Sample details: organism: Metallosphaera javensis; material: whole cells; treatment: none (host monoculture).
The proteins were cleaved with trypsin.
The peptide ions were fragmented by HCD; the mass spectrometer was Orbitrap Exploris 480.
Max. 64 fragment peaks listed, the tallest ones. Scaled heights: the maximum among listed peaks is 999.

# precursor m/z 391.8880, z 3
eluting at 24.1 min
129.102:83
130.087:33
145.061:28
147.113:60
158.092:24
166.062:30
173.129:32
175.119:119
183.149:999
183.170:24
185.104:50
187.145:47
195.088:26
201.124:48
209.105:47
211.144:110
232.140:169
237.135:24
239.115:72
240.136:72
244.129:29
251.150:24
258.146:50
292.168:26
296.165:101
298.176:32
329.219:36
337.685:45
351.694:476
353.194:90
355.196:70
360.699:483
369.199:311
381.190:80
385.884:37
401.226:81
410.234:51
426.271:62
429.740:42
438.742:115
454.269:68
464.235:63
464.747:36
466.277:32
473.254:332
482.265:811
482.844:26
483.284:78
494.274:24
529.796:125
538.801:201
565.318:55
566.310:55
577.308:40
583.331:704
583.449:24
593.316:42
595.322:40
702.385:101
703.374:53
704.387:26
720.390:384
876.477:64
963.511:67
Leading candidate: PISGVHTLHGR 0.99
Chemical formula: C51H84N18O14; Monoisotopic mass: 1172.6414 Da; Precursor mass error: +0.6 ppm; Bonds covered: 9 of 10; Termini: one end was not made by the enzyme
Peak identities:
- 145.06: internal SG
- 158.09: y(1)-17
- 173.13: internal IS-28
- 175.12: y(1)
- 183.15: a(2)
- 185.10: y(3)^2+
- 195.09: internal HG
- 201.12: internal IS
- 211.14: b(2)
- 232.14: y(2)
- 237.14: internal VH
- 239.12: internal HT
- 240.14: internal ISG-18
- 244.13: internal SGV
- 251.15: internal LH
- 258.15: internal ISG
- 292.17: y(5)^2+
- 296.17: b(6)^2+
- 298.18: b(3)
- 337.69: b(7)-18^2+
- 351.69: y(6)-18^2+
- 355.20: b(4)
- 360.70: y(6)^2+
- 369.20: y(3)
- 381.19: internal SGVH
- 385.88: p-18^3+
- 401.23: y(7)-18^2+
- 410.23: y(7)^2+
- 426.27: a(5)
- 429.74: y(8)-18^2+
- 438.74: y(8)^2+
- 454.27: b(5)
- 473.25: y(9)-18^2+
- 529.80: y(10)-18^2+
- 538.80: y(10)^2+
- 565.32: y(5)-18
- 566.31: y(5)-17
- 583.33: y(5)
- 702.39: y(6)-18
- 720.39: y(6)
- 876.48: y(8)
- 963.51: y(9)